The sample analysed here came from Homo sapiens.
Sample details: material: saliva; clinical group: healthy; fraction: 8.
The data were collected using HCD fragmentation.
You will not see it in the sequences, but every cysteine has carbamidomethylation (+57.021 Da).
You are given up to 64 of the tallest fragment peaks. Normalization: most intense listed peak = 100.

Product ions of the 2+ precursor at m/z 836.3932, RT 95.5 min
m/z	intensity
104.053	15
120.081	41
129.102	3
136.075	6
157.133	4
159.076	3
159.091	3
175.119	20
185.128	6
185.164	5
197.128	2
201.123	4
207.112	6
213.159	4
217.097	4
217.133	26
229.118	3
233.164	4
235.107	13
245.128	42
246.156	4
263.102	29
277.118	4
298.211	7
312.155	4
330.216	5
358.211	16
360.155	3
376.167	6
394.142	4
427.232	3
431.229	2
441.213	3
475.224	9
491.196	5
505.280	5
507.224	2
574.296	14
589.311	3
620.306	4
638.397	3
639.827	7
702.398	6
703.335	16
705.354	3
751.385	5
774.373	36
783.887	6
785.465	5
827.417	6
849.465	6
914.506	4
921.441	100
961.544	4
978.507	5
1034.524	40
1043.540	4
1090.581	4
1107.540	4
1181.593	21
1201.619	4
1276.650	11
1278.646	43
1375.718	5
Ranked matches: {"FDMPFIFAEVNADR": "99%"}
Elemental formula: C77H110N18O22S
Theoretical neutral mass: 1670.7763 Da
Precursor error: -2.6 ppm
Source protein: Protein-glutamine gamma-glutamyltransferase E (TGM3, Q08188)
Position in protein: 384-397
Organism: Homo sapiens
Precursor neutral mass: 1670.772 Da
Residues the ladder does not order: F1-D2, N11-D13
Marked peaks: immonium M (104.053) | immonium F (120.081) | y1 (175.119) | internal EV-CO (201.123) | internal PF-CO (217.133) | internal EV (229.118) | a2 (235.107) | internal PF (245.128) | b2 (263.102) | internal PFI (358.211) | internal MPF (376.167) | b3 (394.142) | y4 (475.224) | b4 (491.196) | internal PFIF (505.280) | y5 (574.296) | y11++ (639.827) | y6 (703.335) | y7 (774.373) | y8 (921.441) | y9 (1034.524) | y10 (1181.593) | y11 (1278.646)